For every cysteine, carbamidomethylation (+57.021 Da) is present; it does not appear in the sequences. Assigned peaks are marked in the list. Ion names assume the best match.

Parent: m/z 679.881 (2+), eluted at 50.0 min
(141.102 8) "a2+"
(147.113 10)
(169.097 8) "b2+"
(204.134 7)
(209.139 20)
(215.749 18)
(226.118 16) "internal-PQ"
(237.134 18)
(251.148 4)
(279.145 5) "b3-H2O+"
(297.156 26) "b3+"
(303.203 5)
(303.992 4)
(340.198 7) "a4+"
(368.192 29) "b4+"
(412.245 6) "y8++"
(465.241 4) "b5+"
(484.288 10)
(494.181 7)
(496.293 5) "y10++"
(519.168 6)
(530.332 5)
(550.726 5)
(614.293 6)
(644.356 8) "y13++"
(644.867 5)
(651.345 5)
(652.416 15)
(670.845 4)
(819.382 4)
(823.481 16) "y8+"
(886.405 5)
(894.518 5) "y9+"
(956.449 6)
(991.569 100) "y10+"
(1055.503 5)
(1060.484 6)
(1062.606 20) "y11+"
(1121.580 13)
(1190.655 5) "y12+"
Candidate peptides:
1. APQAPAPANLVGPR 90%
Modifications: none; Matched intensity: 58%; Order not fixed by the main ion series: P7-R14
Likely also present: HVDYVVDQVVGK, charge 2, m/z 679.36; its peaks: 147.113 (y1+), 204.134 (y2+), 237.134 (b2+), 303.203 (y3+), 530.332 (y5+), 614.293 (b5+), 956.449 (b8+), 1121.580 (y10+)

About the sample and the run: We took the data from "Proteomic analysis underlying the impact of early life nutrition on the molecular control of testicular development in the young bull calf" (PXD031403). This sample is of Bos taurus origin. Recorded for this sample: material: testes parenchyma. Peptides were generated by digestion with trypsin. Fragment spectra were generated by HCD and measured on Q Exactive.